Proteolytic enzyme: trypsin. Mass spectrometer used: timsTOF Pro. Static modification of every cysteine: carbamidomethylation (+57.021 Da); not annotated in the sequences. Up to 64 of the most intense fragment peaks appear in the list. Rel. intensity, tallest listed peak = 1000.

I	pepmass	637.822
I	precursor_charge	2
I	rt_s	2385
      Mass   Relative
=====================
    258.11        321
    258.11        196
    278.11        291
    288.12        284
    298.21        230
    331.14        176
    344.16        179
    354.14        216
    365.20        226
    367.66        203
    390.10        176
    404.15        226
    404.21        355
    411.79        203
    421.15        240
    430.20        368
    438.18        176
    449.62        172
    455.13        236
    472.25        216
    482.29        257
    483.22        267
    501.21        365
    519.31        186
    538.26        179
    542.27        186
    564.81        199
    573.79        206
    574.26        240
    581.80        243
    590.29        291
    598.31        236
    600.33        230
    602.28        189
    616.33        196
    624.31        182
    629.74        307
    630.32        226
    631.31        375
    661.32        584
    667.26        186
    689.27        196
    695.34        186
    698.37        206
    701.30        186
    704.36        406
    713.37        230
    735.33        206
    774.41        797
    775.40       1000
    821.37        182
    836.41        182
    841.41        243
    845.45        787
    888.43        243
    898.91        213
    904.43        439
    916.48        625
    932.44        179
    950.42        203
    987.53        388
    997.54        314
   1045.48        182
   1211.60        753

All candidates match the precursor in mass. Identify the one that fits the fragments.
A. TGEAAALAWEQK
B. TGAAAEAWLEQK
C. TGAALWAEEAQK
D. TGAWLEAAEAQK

A, which is TGEAAALAWEQK. How many b and y ions does each candidate match? 9 for A, 2 for B, 0 for C and 0 for D.

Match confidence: near certain, 99%
Fragment ions: y(3) +EQK = 404.21 | y(4) +W = 590.29 | y(5) +A = 661.32 | y(6) +L = 774.41 | y(7) +A = 845.45 | y(8) +A = 916.48 | y(9) +A = 987.53 | b(3) +TGE = 288.12 | b(5) +AA = 430.20 | b(6)-18 = 483.22 | internal-GEA = 258.11